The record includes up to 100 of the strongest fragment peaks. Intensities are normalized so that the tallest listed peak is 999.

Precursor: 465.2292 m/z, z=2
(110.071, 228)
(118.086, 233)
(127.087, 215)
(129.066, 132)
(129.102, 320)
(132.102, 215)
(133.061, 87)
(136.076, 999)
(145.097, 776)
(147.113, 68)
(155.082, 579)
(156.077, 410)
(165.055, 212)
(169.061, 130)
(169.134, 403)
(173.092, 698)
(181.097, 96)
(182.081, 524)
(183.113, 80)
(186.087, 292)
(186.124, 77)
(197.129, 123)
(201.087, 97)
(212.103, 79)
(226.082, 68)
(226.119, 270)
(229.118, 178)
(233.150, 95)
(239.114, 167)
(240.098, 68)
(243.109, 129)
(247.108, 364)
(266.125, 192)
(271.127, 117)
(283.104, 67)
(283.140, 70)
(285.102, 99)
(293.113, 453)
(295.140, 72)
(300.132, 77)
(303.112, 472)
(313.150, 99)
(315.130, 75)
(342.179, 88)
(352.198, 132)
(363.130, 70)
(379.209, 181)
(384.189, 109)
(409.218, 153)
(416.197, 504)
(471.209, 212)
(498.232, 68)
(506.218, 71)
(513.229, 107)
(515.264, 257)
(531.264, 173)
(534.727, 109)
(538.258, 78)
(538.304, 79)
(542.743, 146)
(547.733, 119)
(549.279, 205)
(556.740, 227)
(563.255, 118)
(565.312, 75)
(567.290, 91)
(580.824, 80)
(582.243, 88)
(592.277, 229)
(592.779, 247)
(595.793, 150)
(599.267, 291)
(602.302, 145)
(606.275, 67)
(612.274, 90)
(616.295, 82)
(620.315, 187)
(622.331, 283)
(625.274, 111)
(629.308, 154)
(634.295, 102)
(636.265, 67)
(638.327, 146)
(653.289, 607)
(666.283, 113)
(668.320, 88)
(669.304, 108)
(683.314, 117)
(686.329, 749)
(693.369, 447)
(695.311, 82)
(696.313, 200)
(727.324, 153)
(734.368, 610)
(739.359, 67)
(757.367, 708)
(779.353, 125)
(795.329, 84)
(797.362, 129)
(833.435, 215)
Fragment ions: 156.077 is y1 +H; 303.112 is y2 +M[Oxidation]; 416.197 is y3 +L; 515.264 is y4 +V; 629.308 is y5 +N; 686.329 is y6 +G; 757.367 is y7 +A; 173.092 is b2 +AT; 239.114 is y2-CH4SO; 285.102 is y2-H2O; 352.198 is y3-CH4SO; 565.312 is y5-CH4SO; 622.331 is y6-CH4SO; 669.304 is y6-NH3; 693.369 is y7-CH4SO; 155.082 is b2-H2O; 226.119 is b3-H2O; 283.140 is b4-H2O; 145.097 is a2; 243.109 is internal AGN; 342.179 is internal AGNV; 110.071 is imm(H)
Proposed sequence: ATAGNVLM[Oxidation]H (secure)
Share of listed intensity explained: 36% | Bonds covered: 7 of 8 | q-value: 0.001 | Species: Homo sapiens | Neutral mass: 928.444 Da | Residues whose order the peaks leave open: A1-T2

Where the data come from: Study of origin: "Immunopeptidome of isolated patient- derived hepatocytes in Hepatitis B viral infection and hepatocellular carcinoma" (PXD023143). Sample origin: Homo sapiens. The study maps HLA class I peptides presented by primary hepatocytes isolated from liver tissue of patients with HBV infection and/or hepatocellular carcinoma, to find HBV-derived and tumour-associated antigen peptides for immunotherapy. Hepatocytes from tumour-free and tumour tissues were isolated without perfusion, HLA-I complexes were immunoprecipitated, and the eluted peptides were identified by LC-MS/MS. Conditions of this sample: extract: HLA-I bound peptides (immunoprecipitation). No digest: the peptides were measured without adding a protease. MS instrument: Orbitrap Fusion Lumos | fragmentation: HCD.